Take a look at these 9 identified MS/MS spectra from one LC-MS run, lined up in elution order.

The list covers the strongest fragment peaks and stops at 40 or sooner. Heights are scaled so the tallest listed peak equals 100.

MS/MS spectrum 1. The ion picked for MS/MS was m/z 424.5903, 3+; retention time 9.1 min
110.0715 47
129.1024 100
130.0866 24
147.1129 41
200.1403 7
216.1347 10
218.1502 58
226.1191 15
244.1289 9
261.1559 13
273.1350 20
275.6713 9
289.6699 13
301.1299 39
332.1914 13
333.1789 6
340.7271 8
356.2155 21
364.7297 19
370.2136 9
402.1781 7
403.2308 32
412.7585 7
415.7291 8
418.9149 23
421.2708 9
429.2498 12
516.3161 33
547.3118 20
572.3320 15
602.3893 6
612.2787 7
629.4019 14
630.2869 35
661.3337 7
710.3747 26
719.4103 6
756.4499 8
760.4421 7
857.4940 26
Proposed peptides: {"KASKPMIIAANK": "99%"}
Annotated peaks: y1-18 at 129.1024, y1 at 147.1129, y5 at 516.3161, y4 at 403.2308, y8 at 857.4940, y1-17 at 130.0866, parent-17(3+) at 418.9149, y11(2+) at 572.3320, y6 at 629.4019, y3 at 332.1914, y2 at 261.1559, y8(2+) at 429.2498, b7-17(2+) at 370.2136, y2-17 at 244.1289, b7 at 756.4499, b2 at 200.1403, y7 at 760.4421
Apparently also in the isolation window: HYTIDAK (2+, m/z 424.22): y2 at 218.1502, b2 at 301.1299, y3 at 333.1789, b3 at 402.1781, y5 at 547.3118, b5 at 630.2869, y6 at 710.3747

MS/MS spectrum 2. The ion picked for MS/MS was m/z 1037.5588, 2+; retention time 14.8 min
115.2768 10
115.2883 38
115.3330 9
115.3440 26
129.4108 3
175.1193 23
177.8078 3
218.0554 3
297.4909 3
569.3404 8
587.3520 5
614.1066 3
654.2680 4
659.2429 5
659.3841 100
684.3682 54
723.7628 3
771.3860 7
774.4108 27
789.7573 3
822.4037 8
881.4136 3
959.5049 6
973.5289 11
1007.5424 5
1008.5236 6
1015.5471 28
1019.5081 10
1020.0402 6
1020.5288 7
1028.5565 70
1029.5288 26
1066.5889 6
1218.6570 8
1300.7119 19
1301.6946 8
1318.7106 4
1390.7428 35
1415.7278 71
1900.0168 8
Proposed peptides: {"IGRIEDATPIPHDGTTPKR": "90%"}
Annotated peaks: y6 at 659.3841, b13 at 1415.7278, parent-18(2+) at 1028.5565, b6 at 684.3682, y13 at 1390.7428, y7 at 774.4108, y1 at 175.1193, b12 at 1300.7119, b5 at 569.3404, y11 at 1218.6570, y12-18 at 1301.6946, b10 at 1066.5889, y9 at 1008.5236

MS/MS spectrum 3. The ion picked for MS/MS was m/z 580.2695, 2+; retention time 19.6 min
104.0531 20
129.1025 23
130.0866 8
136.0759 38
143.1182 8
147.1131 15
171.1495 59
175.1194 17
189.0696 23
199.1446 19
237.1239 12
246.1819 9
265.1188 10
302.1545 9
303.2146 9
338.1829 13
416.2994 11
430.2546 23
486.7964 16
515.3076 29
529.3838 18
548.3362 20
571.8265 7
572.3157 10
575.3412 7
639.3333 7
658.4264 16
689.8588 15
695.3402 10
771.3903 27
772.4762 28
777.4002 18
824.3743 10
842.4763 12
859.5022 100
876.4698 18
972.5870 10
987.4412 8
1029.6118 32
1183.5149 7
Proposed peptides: {"ATYEEIDYR": "90%"}
Annotated peaks: immonium Y at 136.0759, y1 at 175.1194, y2 at 338.1829, y6 at 824.3743, y5 at 695.3402, y7 at 987.4412
Apparently also in the isolation window: MGISNELIKR (2+, m/z 580.83): b2 at 189.0696, b3 at 302.1545, y2 at 303.2146, y3 at 416.2994, y4 at 529.3838, y5 at 658.4264, y7 at 859.5022, y8 at 972.5870, y9 at 1029.6118

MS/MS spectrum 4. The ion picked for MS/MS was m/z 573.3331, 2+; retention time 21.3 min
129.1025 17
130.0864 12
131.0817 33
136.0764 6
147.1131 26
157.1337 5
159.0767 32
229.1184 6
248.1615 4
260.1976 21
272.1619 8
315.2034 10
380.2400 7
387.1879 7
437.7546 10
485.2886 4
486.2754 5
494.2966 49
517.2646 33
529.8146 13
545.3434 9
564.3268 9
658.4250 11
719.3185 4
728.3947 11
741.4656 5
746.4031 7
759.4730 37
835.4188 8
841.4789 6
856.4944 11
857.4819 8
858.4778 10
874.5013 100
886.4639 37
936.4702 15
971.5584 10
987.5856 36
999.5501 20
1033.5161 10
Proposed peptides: {"SAIDTIREIK": "99%"}
Annotated peaks: y7 at 874.5013, y8(2+) at 494.2966, y6 at 759.4730, b8 at 886.4639, y8 at 987.5856, a2 at 131.0817, b2 at 159.0767, y1 at 147.1131, y2 at 260.1976, b9 at 999.5501, y1-18 at 129.1025, y9(2+) at 529.8146, y1-17 at 130.0864, y7-18 at 856.4944, y5 at 658.4250, a9 at 971.5584, y7(2+) at 437.7546, parent-18(2+) at 564.3268, y4 at 545.3434, b3 at 272.1619, y7-17 at 857.4819, y6(2+) at 380.2400, b4 at 387.1879, internal-ID at 229.1184, y6-18 at 741.4656, y8-18(2+) at 485.2886
Apparently also in the isolation window: IPTEDIYPAK (2+, m/z 573.81): y3 at 315.2034, y7 at 835.4188, y8 at 936.4702, y9 at 1033.5161

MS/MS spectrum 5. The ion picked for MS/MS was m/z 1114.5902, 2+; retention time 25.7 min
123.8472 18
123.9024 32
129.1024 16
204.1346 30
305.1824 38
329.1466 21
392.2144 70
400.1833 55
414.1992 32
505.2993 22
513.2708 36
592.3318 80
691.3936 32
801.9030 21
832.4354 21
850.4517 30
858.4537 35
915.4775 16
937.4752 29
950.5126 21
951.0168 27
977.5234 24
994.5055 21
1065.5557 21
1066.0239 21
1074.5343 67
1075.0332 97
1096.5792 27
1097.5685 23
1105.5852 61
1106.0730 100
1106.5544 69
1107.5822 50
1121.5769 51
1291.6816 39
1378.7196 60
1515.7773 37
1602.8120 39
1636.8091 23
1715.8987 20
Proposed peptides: {"VNDAILSHSGLGSGTQVSLSTGK": "99%"}
Annotated peaks: parent-17(2+) at 1106.0730, y6 at 592.3318, y4 at 392.2144, parent-18(2+) at 1105.5852, y15 at 1378.7196, b4 at 400.1833, y12 at 1121.5769, b11 at 1107.5822, y17 at 1602.8120, y14 at 1291.6816, y3 at 305.1824, y16 at 1515.7773, b5 at 513.2708, y18(2+) at 858.4537, internal-NDAI at 414.1992, y7 at 691.3936, y2 at 204.1346, b9 at 937.4752, y20(2+) M+1 at 951.0168, y10 at 977.5234, y5 at 505.2993, b3 at 329.1466, b10 at 994.5055, y20(2+) at 950.5126, y17(2+) at 801.9030, b8-18 at 832.4354, y18 at 1715.8987, y1-18 at 129.1024

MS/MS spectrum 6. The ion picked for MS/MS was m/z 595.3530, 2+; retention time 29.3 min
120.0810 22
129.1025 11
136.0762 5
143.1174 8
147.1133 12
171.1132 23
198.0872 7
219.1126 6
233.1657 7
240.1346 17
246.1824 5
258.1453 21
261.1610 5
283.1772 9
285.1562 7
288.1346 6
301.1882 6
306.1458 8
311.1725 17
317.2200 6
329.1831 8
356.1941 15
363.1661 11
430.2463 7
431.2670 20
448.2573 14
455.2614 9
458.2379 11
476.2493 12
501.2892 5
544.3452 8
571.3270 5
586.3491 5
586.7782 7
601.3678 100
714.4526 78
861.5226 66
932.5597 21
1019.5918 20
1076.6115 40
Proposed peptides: {"LGSAFIGINAVK": "99%"}
Annotated peaks: y6 at 601.3678, y7 at 714.4526, y8 at 861.5226, y11 at 1076.6115, b2 at 171.1132, immonium F at 120.0810, y9 at 932.5597, b3 at 258.1453, y10 at 1019.5918, y4 at 431.2670, b4-18 at 311.1725, b3-18 at 240.1346, internal-GINA at 356.1941, a5 at 448.2573, b5 at 476.2493, y1 at 147.1133, y1-18 at 129.1025, b5-18 at 458.2379, internal-GSAF at 363.1661, y5 at 544.3452, a2 at 143.1174, internal-SAF at 306.1458, b4 at 329.1831, internal-GIN at 285.1562, internal-FI-28 at 233.1657, y3 at 317.2200, internal-SAF-18 at 288.1346, internal-AF at 219.1126, y6(2+) at 301.1882, y2 at 246.1824, b6-18 at 571.3270, internal-FI at 261.1610, parent-18(2+) at 586.3491, y10-18(2+) at 501.2892

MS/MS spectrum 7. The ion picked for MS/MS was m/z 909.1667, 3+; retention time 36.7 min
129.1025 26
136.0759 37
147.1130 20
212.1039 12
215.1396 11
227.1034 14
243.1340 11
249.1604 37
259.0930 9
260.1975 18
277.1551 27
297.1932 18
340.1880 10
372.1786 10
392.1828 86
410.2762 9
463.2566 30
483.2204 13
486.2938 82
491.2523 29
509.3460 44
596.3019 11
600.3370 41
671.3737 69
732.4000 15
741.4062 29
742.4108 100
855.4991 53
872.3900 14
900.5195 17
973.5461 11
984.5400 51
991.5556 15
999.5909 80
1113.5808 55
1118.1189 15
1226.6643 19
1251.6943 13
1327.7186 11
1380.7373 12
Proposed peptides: {"YLDVPAKIVPNSTTLEEIAANPEIK": "99%"}
Annotated peaks: y7 at 742.4108, b3 at 392.1828, y4 at 486.2938, b9 at 999.5909, y6 at 671.3737, y10 at 1113.5808, y8 at 855.4991, y9 at 984.5400, internal-PAKIV at 509.3460, y5 at 600.3370, a2 at 249.1604, immonium Y at 136.0759, a4 at 463.2566, b14-18(2+) at 741.4062, b4 at 491.2523, b2 at 277.1551, y1-18 at 129.1025, y1 at 147.1130, y11 at 1226.6643, y2 at 260.1975, internal-PAK at 297.1932, b8 at 900.5195, y21(2+) at 1118.1189, internal-PE at 227.1034, internal-PN at 212.1039, internal-LE at 243.1340, y12 at 1327.7186, internal-TL at 215.1396, internal-PEI at 340.1880, internal-LEE at 372.1786, internal-PAKI at 410.2762, internal-EE at 259.0930

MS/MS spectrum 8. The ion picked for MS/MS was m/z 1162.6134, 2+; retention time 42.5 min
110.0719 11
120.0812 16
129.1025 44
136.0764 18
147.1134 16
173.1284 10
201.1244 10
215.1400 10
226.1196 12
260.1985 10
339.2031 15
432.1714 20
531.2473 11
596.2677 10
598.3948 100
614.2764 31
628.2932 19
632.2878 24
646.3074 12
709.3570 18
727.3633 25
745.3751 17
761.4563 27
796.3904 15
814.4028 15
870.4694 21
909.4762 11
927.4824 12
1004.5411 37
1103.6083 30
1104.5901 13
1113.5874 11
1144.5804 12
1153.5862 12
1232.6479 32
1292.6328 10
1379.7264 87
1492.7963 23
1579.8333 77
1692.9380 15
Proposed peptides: {"VTGGTDTISIFEVNEYPQILK": "99%"}
Annotated peaks: y5 at 598.3948, y11 at 1379.7264, y13 at 1579.8333, y1-18 at 129.1025, y8 at 1004.5411, y10 at 1232.6479, b7-18 at 614.2764, y9 at 1103.6083, y6 at 761.4563, b8-18 at 727.3633, b7 at 632.2878, y12 at 1492.7963, immonium Y at 136.0764, b8 at 745.3751, immonium F at 120.0812, y1 at 147.1134, internal-PQI at 339.2031, b9-18 at 814.4028, y14 at 1692.9380, internal-PQ at 226.1196, b10-18 at 927.4824, parent-18(2+) at 1153.5862, b6 at 531.2473, b2 at 201.1244, internal-TI at 215.1400, a2 at 173.1284, y2 at 260.1985

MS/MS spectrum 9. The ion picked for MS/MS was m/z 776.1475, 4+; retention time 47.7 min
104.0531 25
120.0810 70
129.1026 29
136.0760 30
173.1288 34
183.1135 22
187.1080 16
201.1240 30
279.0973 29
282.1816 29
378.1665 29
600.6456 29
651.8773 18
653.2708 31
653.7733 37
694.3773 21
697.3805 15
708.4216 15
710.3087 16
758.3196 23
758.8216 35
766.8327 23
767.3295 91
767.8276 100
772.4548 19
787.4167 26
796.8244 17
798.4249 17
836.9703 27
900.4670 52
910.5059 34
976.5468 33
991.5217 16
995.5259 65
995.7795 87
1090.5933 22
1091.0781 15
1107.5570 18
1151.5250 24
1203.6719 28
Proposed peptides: {"FSTISKDDADAMFEQLVNLGLTEKMAVK": "90%"}
Annotated peaks: immonium F at 120.0810, y16(2+) at 910.5059, y9 at 976.5468, y1-18 at 129.1026, y11 at 1203.6719, y15(2+) at 836.9703, immonium M at 104.0531, b11 at 1151.5250, y14(2+) at 772.4548, y12(2+) at 651.8773, y13(2+) at 708.4216

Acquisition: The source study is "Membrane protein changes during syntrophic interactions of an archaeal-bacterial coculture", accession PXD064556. Organisms in this study: Nitratidesulfovibrio vulgaris str. Hildenborough and Methanococcus maripaludis S2. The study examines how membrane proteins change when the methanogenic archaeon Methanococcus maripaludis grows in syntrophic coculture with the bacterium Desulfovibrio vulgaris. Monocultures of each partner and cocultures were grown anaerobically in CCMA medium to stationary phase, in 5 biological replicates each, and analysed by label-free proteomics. Sample conditions: treatment: monoculture; material: whole cells; medium: CCMA medium, anaerobic, 37 °C; time: stationary phase. The sample was digested using trypsin. The mass spectrometer used was Orbitrap Exploris 480, with HCD as the fragmentation method.